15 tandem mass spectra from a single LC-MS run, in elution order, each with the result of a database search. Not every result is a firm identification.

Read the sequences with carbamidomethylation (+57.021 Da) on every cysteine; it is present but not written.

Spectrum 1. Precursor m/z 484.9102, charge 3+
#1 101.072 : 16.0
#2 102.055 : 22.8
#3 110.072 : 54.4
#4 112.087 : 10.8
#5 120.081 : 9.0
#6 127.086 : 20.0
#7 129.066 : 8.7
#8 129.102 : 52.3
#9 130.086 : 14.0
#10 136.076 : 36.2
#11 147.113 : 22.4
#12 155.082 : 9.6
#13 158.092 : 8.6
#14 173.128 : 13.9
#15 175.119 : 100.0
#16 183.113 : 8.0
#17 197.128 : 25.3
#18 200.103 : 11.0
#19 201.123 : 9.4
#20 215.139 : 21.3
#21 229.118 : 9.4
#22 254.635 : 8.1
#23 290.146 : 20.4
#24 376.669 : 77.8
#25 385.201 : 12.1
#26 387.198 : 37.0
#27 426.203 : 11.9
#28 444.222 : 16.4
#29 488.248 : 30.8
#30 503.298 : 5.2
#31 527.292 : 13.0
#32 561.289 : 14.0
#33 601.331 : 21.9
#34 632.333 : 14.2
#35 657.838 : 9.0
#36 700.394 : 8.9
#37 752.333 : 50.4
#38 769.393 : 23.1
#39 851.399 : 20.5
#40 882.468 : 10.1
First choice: HVRDEDVITPDR with an M+1 precursor (0.90)
Chemical formula: C60H98N20O22
Source protein: CSD domain-containing protein (PHATRDRAFT_41601, B7GEN1)
Assigned peaks: 175.119 is y1, 290.146 is y2, 387.198 is y3, 488.248 is y4, 601.331 is y5, 700.394 is y6, 657.838 is y11²⁺, 254.635 is b4²⁺, 752.333 is b6, 376.669 is b6²⁺, 851.399 is b7, 426.203 is b7²⁺, 158.092 is y1-NH3, 197.128 is internal IT-H2O, 215.139 is internal IT, 102.055 is E immonium, 110.072 is H immonium, 112.087 is R-NH3 immonium

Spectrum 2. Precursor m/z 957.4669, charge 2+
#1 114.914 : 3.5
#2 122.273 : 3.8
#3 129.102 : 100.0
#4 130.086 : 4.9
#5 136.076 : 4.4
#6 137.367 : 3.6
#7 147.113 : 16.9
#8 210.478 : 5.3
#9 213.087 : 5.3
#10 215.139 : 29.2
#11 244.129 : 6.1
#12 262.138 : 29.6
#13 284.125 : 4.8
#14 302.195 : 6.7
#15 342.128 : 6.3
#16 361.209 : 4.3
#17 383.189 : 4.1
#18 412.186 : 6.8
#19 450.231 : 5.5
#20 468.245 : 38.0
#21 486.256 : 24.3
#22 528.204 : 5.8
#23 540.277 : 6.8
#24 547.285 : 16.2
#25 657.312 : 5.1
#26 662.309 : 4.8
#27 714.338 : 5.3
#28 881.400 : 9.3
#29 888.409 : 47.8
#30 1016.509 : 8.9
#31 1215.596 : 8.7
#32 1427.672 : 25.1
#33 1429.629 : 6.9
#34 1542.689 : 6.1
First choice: EIKDPDAQKPEDWVDK with an M+1 precursor (0.99)
Chemical formula: C84H129N21O30
Source protein: Calreticulin (PHATRDRAFT_41172, B7GDH4)
Assigned peaks: 147.113 is y1, 262.138 is y2, 361.209 is y3, 547.285 is y4, 662.309 is y5, 888.409 is y7, 1016.509 is y8, 1215.596 is y10, 1427.672 is y12, 714.338 is y12²⁺, 1542.689 is y13, 486.256 is b4, 129.102 is y1-H2O, 130.086 is y1-NH3, 244.129 is y2-H2O, 657.312 is y11-NH3²⁺, 468.245 is b4-H2O, 215.139 is a2, 213.087 is internal DP, 284.125 is internal PDA, 342.128 is internal PED, 528.204 is internal PEDW, 540.277 is internal PDAQK

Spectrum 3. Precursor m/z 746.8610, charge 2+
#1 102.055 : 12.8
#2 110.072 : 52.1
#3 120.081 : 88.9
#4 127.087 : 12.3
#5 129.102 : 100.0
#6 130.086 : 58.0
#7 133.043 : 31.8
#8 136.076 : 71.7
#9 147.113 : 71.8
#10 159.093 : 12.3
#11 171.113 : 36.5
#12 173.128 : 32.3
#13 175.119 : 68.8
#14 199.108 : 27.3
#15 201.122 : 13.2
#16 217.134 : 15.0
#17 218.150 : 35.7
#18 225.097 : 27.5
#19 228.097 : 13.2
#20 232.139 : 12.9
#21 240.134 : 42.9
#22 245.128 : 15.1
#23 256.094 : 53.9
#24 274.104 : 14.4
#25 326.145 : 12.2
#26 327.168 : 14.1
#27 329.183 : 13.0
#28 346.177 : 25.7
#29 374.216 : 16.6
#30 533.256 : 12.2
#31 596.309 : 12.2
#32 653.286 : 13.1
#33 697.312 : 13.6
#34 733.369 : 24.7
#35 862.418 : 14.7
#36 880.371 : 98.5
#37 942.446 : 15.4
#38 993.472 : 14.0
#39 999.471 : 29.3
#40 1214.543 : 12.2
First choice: TPFFHESIADEAK with an M+1 precursor (0.99)
Chemical formula: C68H98N16O22
Source protein: CSD domain-containing protein (PHATRDRAFT_47905, B7G5B5)
Assigned peaks: 147.113 is y1, 218.150 is y2, 533.256 is y5, 733.369 is y7, 862.418 is y8, 999.471 is y9, 199.108 is b2, 346.177 is b3, 129.102 is y1-H2O, 130.086 is y1-NH3, 201.122 is y2-NH3, 329.183 is y3-H2O, 171.113 is a2, 102.055 is E immonium, 110.072 is H immonium, 120.081 is F immonium

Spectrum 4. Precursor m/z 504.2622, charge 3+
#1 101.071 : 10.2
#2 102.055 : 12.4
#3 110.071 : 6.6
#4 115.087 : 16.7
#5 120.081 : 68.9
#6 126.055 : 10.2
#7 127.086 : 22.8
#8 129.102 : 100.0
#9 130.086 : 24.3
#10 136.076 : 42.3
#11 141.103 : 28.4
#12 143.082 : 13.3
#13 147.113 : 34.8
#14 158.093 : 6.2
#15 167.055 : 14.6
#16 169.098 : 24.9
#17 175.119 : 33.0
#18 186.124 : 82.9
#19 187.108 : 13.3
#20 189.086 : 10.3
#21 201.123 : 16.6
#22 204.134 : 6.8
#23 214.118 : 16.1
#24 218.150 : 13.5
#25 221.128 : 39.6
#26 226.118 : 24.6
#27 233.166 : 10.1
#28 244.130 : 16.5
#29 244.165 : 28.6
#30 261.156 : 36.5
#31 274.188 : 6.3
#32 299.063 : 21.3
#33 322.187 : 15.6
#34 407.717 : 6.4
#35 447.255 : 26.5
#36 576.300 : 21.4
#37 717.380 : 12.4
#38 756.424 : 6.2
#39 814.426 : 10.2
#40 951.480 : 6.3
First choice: NVSEKDFLESVNK with an M+2 precursor (0.99)
Chemical formula: C65H105N17O24
Source protein: AAA+ ATPase domain-containing protein (PHATR_28219, B5Y3S3)
Assigned peaks: 147.113 is y1, 261.156 is y2, 447.255 is y4, 576.300 is y5, 951.480 is y8, 214.118 is b2, 129.102 is y1-H2O, 130.086 is y1-NH3, 244.130 is y2-NH3, 186.124 is a2, 102.055 is E immonium, 120.081 is F immonium

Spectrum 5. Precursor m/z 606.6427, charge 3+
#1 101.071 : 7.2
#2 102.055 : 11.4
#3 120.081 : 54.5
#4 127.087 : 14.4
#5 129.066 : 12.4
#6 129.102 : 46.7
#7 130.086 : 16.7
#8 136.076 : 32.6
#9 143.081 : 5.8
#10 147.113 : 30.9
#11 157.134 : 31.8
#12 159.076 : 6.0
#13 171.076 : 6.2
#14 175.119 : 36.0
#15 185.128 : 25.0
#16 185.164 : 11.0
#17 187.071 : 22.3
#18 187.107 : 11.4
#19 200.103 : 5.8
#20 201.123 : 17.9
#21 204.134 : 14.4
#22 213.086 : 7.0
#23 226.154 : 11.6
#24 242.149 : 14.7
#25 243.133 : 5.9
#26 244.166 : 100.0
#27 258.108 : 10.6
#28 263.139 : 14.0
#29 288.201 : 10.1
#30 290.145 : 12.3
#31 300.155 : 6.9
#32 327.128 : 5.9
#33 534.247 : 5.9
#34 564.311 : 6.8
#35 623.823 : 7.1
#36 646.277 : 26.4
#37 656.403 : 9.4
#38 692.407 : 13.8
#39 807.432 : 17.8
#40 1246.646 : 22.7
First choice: IAAGEEPDNIDKEFLR with an M+1 precursor (0.90)
Chemical formula: C79H125N21O28
Source protein: phosphoribosylaminoimidazolesuccinocarboxamide synthase (PHATRDRAFT_56630, B7FS23)
Assigned peaks: 175.119 is y1, 288.201 is y2, 564.311 is y4, 692.407 is y5, 807.432 is y6, 1246.646 is y10, 623.823 is y10²⁺, 185.128 is b2, 157.134 is a2, 200.103 is internal AAG, 258.108 is internal AGE, 327.128 is internal PDN, 102.055 is E immonium, 120.081 is F immonium

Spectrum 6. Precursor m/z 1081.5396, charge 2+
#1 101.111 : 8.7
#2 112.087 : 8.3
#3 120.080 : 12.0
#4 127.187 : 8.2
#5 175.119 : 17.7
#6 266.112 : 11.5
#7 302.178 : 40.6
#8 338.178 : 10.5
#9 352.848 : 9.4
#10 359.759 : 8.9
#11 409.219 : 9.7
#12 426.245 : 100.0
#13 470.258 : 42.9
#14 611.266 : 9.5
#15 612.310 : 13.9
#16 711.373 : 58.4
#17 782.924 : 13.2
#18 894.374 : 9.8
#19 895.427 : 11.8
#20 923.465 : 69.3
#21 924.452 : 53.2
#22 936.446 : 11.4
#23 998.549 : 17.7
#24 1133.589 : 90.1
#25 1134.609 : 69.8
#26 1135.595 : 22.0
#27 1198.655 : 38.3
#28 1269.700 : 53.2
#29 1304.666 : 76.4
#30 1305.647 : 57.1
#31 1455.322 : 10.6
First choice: VGIENDQVGNPLPDVGEPGPR with an M+3 precursor (0.40); alternatively VGIENDQVGN[+0.9840]PLPDVGEPGPR with an M+2 precursor (0.25); alternatively VGIEN[+0.9840]DQVGNPLPDVGEPGPR with an M+2 precursor (0.15)
Source protein: Uncharacterized protein (PTTT1_LOCUS38470, A0A8J9X7P6)
Assigned peaks for the leading candidate: 175.119 is y1, 426.245 is y4, 612.310 is y6, 711.373 is y7, 923.465 is y9, 1133.589 is y11, 1304.666 is y13, 409.219 is y4-NH3, 936.446 is y18-H2O²⁺, 611.266 is b6-NH3, 895.427 is b9-NH3, 112.087 is R-NH3 immonium

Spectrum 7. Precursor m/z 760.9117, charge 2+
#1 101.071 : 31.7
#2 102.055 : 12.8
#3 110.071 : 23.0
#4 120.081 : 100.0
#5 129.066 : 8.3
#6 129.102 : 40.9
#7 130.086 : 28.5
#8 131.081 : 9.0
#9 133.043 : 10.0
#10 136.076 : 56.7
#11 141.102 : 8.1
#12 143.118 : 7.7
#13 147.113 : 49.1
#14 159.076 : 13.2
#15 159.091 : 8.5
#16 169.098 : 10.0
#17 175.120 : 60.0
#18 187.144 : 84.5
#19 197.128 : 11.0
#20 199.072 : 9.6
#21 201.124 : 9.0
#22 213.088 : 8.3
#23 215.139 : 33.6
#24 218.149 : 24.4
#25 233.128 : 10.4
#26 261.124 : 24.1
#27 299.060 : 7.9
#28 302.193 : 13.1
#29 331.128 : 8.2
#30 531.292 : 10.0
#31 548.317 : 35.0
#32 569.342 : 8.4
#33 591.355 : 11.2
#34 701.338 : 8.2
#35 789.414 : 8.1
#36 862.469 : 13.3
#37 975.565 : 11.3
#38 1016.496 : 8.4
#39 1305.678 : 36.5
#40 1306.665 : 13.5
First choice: TITGGDLTNVPLYR with an M+1 precursor (0.85)
Chemical formula: C67H110N18O22
Source protein: YCII-related domain-containing protein (PHATR_44072, B5Y595)
Assigned peaks: 175.120 is y1, 548.317 is y4, 862.469 is y7, 975.565 is y8, 1305.678 is y12, 215.139 is b2, 531.292 is y4-NH3, 197.128 is b2-H2O, 187.144 is a2, 136.076 is Y immonium

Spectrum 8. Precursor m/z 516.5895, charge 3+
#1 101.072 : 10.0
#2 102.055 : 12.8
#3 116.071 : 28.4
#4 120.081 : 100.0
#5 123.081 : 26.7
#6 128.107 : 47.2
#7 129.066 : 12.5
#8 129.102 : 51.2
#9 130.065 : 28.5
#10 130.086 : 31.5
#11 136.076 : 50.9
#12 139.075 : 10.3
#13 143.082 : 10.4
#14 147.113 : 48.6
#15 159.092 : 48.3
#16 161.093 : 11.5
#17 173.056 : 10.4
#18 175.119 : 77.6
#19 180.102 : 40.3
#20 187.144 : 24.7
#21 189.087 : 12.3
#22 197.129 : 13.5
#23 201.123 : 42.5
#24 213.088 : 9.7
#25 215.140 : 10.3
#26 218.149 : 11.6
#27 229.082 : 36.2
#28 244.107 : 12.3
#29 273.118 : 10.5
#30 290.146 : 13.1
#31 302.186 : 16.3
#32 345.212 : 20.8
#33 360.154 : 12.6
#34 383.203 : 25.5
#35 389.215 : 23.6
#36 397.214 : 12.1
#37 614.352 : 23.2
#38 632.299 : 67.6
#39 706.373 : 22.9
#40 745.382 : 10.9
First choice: STIGWEQIDGAVDR with an M+1 precursor (0.90)
Chemical formula: C66H103N19O24
Source protein: AAA+ ATPase domain-containing protein (PHATRDRAFT_17504, B7FPI1)
Assigned peaks: 175.119 is y1, 290.146 is y2, 389.215 is y3, 632.299 is y6, 745.382 is y7, 189.087 is b2, 273.118 is y2-NH3, 161.093 is a2, 101.072 is Q immonium, 102.055 is E immonium, 159.092 is W immonium

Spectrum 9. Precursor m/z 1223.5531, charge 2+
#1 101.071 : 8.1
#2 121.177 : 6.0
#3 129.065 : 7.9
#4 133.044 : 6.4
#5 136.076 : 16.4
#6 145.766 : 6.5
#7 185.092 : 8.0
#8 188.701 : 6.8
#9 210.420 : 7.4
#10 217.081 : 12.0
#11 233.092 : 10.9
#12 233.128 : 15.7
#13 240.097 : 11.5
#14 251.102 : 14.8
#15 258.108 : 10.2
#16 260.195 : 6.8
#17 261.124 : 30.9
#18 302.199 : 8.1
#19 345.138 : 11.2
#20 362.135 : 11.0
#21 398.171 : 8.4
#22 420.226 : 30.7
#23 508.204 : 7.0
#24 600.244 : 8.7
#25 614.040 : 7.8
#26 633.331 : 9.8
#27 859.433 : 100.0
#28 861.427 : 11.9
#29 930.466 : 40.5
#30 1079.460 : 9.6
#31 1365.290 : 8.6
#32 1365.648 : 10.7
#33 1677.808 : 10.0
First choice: YSEQPYPSESEFAAPENVCLK with an M+1 precursor (0.90)
Chemical formula: C108H157N25O38S
Source protein: SET domain-containing protein (PHATRDRAFT_42590, B7FNU8)
Assigned peaks: 260.195 is y2, 420.226 is y3, 633.331 is y5, 859.433 is y7, 930.466 is y8, 251.102 is b2, 508.204 is b4, 233.092 is b2-H2O, 362.135 is b3-H2O, 185.092 is internal PS, 217.081 is internal SE, 233.128 is internal PY-CO, 240.097 is internal EQ-H2O, 258.108 is internal EQ, 261.124 is internal PY, 345.138 is internal SEQ, 600.244 is internal PENVC, 101.071 is Q immonium, 136.076 is Y immonium

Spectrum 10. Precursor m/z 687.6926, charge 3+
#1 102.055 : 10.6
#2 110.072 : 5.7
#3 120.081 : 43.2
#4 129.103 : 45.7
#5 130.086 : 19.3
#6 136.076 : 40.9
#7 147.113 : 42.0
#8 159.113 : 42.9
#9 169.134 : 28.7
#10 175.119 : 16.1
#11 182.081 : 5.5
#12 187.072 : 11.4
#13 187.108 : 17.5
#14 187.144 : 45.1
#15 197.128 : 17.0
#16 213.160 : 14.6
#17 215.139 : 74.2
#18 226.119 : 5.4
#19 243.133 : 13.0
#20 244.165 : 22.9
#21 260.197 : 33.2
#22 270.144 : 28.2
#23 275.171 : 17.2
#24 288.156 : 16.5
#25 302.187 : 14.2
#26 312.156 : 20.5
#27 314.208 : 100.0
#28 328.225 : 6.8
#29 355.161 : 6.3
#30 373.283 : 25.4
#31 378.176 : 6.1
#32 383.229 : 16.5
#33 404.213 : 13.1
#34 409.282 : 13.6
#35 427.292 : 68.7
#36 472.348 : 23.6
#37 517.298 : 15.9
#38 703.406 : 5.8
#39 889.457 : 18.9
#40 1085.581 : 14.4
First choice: SVTILSEGGEPVDASVIEAGK with an M+3 precursor (0.90)
Chemical formula: C88H148N22O34
Source protein: Cytosol aminopeptidase domain-containing protein (PTTT1_LOCUS52134, A0A8J9XCY1)
Assigned peaks: 147.113 is y1, 275.171 is y3, 404.213 is y4, 517.298 is y5, 703.406 is y7, 889.457 is y9, 1085.581 is y11, 187.108 is b2, 288.156 is b3, 129.103 is y1-H2O, 130.086 is y1-NH3, 270.144 is b3-H2O, 383.229 is b4-H2O, 159.113 is a2, 312.156 is internal PVD, 314.208 is internal VTI, 328.225 is internal TIL, 427.292 is internal VTIL, 102.055 is E immonium

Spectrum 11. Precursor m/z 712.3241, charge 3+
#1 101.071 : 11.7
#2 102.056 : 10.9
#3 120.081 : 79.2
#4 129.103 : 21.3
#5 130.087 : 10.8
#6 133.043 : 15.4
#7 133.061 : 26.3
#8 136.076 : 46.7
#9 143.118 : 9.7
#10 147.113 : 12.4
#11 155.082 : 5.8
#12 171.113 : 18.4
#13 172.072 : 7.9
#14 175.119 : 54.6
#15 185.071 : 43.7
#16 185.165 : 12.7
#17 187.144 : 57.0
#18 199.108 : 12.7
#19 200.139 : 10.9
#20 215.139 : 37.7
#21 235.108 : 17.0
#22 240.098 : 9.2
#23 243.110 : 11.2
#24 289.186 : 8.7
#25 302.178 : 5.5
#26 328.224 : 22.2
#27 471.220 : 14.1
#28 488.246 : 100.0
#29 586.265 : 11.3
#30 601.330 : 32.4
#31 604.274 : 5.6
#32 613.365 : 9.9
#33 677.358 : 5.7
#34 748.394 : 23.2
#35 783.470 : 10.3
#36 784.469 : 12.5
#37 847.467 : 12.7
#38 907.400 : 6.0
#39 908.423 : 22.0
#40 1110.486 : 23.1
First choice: QAFEQYGTVSDCFLPTDR with an M+1 precursor (0.90)
Chemical formula: C93H136N24O32S
Source protein: RRM domain-containing protein (PTTT1_LOCUS54228, A0A8J9SJB2)
Assigned peaks: 175.119 is y1, 488.246 is y4, 601.330 is y5, 748.394 is y6, 908.423 is y7, 1110.486 is y9, 604.274 is b5, 471.220 is y4-NH3, 586.265 is b5-H2O, 907.400 is b8-H2O, 101.071 is a1, 171.113 is internal PT-CO, 199.108 is internal PT, 102.056 is E immonium, 120.081 is F immonium, 133.043 is C(cam) immonium, 136.076 is Y immonium

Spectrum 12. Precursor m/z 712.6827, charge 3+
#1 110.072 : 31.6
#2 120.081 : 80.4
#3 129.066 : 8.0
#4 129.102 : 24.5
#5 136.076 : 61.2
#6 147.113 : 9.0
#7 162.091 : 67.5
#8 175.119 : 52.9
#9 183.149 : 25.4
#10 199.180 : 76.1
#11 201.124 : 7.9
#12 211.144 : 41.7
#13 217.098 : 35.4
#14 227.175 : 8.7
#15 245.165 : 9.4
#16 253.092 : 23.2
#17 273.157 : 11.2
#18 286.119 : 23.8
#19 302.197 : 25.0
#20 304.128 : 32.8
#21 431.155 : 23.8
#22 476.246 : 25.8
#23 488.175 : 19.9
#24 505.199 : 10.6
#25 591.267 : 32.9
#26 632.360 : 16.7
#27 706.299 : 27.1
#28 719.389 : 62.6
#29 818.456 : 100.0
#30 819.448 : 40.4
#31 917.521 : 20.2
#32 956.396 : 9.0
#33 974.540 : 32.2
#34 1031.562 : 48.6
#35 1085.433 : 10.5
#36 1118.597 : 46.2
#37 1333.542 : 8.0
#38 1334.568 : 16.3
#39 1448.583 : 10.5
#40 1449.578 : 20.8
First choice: IIPLIHDTFESYDDETAR with an M+1 precursor (0.99)
Chemical formula: C95H143N23O33
Source protein: Uncharacterized protein (PHATRDRAFT_48895, B7G8S0)
Assigned peaks: 175.119 is y1, 476.246 is y4, 591.267 is y5, 706.299 is y6, 956.396 is y8, 1085.433 is y9, 1333.542 is y11, 1448.583 is y12, 227.175 is b2, 199.180 is a2, 110.072 is H immonium, 120.081 is F immonium, 136.076 is Y immonium, 1449.578 is y12 M+1

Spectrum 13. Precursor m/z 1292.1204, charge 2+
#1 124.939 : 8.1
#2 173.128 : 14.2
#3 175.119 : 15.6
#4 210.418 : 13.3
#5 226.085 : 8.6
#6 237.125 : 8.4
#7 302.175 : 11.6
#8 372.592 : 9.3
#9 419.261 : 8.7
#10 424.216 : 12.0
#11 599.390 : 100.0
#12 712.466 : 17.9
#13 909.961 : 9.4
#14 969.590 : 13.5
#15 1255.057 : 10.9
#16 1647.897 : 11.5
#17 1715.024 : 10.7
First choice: SISTAFGM[+15.9949]LDAGN[+0.9840]SDEQELPLTIR with an M+1 precursor (0.45); alternatively SISTAFGM[+15.9949]LDAGNSDEQELPLTIR with an M+2 precursor (0.10)
Assigned peaks for the leading candidate: 175.119 is y1, 599.390 is y5, 712.466 is y6, 969.590 is y8, 173.128 is a2

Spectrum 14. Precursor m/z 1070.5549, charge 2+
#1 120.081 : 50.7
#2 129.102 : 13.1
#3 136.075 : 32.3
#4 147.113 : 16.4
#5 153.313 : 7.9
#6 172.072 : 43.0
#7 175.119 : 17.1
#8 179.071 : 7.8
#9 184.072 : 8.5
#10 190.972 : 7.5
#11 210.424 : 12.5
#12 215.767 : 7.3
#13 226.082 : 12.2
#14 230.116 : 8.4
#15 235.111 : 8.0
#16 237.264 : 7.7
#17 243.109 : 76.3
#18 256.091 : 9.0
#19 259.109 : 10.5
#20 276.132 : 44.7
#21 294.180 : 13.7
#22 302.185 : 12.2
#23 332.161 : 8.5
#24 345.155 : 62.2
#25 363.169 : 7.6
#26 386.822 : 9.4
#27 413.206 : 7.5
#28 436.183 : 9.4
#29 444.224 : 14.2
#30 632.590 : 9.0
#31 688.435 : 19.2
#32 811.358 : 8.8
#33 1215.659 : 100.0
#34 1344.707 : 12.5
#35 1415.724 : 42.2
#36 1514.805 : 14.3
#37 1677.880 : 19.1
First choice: FQSVYVAEPSVEDSLSILR with an M+1 precursor (0.99)
Chemical formula: C96H151N23O32
Source protein: Uncharacterized protein (PHATRDRAFT_26173, B7FUC8)
Assigned peaks: 175.119 is y1, 688.435 is y6, 1215.659 is y11, 1344.707 is y12, 1415.724 is y13, 1514.805 is y14, 1677.880 is y15, 276.132 is b2, 363.169 is b3, 259.109 is b2-NH3, 345.155 is b3-H2O, 444.224 is b4-H2O, 120.081 is F immonium, 136.075 is Y immonium

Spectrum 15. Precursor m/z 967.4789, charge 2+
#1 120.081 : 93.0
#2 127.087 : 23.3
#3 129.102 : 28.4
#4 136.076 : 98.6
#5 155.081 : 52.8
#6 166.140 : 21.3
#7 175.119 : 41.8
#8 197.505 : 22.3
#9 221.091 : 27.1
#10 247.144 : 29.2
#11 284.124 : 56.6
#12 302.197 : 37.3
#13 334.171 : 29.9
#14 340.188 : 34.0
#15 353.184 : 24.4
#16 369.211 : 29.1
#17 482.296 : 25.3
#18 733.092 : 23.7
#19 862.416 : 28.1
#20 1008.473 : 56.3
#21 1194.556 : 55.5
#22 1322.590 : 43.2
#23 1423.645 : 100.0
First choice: GPELLTQWFGESEANVR with an M+1 precursor (0.90)
Chemical formula: C86H129N23O28
Source protein: Cell division cycle protein 48 (sCdc48, B7G1T3)
Assigned peaks: 175.119 is y1, 1008.473 is y9, 1194.556 is y10, 1322.590 is y11, 1423.645 is y12, 155.081 is b2, 284.124 is b3, 127.087 is a2, 340.188 is internal PEL, 120.081 is F immonium

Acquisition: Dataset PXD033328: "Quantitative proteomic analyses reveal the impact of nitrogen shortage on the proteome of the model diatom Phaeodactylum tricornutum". The sample material stems from Phaeodactylum tricornutum. Conditions of this sample: strain: Pt1 CCMP2561; material: cells; time: 7 days. The protease used was trypsin. Instrument used: Q Exactive HF. Fragmentation used: HCD.